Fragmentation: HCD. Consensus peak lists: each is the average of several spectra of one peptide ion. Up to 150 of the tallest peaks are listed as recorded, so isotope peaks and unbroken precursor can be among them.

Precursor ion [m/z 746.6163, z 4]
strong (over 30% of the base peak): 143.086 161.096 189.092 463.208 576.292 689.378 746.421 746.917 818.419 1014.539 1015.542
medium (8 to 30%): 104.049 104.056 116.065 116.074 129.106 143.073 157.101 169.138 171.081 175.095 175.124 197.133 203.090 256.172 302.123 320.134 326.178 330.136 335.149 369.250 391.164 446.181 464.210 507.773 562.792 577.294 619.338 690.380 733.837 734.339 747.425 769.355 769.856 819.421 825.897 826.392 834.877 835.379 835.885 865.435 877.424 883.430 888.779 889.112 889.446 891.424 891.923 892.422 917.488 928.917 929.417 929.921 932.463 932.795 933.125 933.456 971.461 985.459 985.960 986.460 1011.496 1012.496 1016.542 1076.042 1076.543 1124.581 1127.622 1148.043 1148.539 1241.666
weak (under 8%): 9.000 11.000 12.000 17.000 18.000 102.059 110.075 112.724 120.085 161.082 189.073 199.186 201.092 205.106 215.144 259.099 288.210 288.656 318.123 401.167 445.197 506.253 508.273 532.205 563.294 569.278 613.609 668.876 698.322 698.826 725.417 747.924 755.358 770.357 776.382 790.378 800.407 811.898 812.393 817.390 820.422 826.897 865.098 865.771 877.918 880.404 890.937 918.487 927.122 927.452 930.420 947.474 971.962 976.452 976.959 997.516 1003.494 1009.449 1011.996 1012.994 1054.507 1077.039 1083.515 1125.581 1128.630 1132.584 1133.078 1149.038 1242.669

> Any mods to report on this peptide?
Yes. Modification(s): carbamidomethylation on C12 and carbamidomethylation on C24.

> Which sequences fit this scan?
{"STMAAEEIKELC[Carbamidomethyl]QNHNIPVELIQC[Carbamidomethyl]R": 0.99}

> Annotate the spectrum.
335.149  y2
463.208  y3
576.292  y4
689.378  y5
818.419  y6
917.488  y7
1014.539  y8
507.773  y8²⁺
1127.622  y9
1241.666  y10
890.937  y14²⁺
947.474  y15²⁺
1076.042  y17²⁺
1132.584  y18²⁺
865.098  y21³⁺
888.779  y22³⁺
932.463  y23³⁺
391.164  b4
928.917  b16²⁺
985.459  b17²⁺
1083.515  b19²⁺
1148.043  b20²⁺
318.123  y2-NH3
445.197  y3-H2O
446.181  y3-NH3
800.407  y6-H2O
997.516  y8-NH3
976.452  b17-H2O²⁺
401.167  internal AAEE
464.210  y3 M+1
508.273  y8²⁺ M+1
577.294  y4 M+1
690.380  y5 M+1
819.421  y6 M+1
820.422  y6 M+2
865.435  y21³⁺ M+1
865.771  y21³⁺ M+2
889.112  y22³⁺ M+1
889.446  y22³⁺ M+2
918.487  y7 M+1
929.417  b16²⁺ M+1
929.921  b16²⁺ M+2
930.420  b16²⁺ M+3
932.795  y23³⁺ M+1
933.125  y23³⁺ M+2
933.456  y23³⁺ M+3
976.959  b17-H2O²⁺ M+1
985.960  b17²⁺ M+1
986.460  b17²⁺ M+2
1015.542  y8 M+1
1016.542  y8 M+2
1076.543  y17²⁺ M+1
1077.039  y17²⁺ M+2
1128.630  y9 M+1
1133.078  y18²⁺ M+1
1148.539  b20²⁺ M+1
1149.038  b20²⁺ M+2
1242.669  y10 M+1

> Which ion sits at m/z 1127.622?
m/z 1127.622 is labelled y9, which refers to the last 9 residues (IPVELIQCR), charge 1+.